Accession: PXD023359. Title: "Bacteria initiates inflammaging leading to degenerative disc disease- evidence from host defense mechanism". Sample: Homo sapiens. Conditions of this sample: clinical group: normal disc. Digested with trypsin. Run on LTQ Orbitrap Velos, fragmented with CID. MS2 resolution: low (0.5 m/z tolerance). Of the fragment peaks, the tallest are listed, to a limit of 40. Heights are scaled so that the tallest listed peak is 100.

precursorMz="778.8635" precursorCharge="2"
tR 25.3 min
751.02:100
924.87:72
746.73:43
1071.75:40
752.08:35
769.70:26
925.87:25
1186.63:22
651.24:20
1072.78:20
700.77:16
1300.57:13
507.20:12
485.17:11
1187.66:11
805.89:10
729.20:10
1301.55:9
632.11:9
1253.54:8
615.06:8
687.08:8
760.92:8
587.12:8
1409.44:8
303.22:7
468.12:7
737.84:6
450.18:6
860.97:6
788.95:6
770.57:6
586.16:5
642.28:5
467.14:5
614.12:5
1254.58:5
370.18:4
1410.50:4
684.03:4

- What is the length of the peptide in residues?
  14 residues.

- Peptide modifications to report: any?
  Yes, specifically propionamide on C7 and oxidation on M9.

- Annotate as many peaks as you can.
  303.22 = y3; 450.18 = y4; 507.20 = y5; 751.02 = y7; 651.24 = y11²⁺; 700.77 = y12²⁺; 729.20 = y13²⁺; 370.18 = b4; 485.17 = b5; 632.11 = b6; 642.28 = y11-H2O²⁺; 467.14 = b5-H2O; 468.12 = b5-NH3; 614.12 = b6-H2O; 615.06 = b6-NH3; 769.70 = parent-H2O²⁺; 752.08 = y7 isotope

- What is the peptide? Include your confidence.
  VGVNDFC[Propionamide]PM[Oxidation]GFGVK
Conf.: 99%

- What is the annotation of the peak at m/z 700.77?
  m/z 700.77 is identified as y12²⁺, representing the last 12 residues (VNDFCPMGFGVK), charge 2+.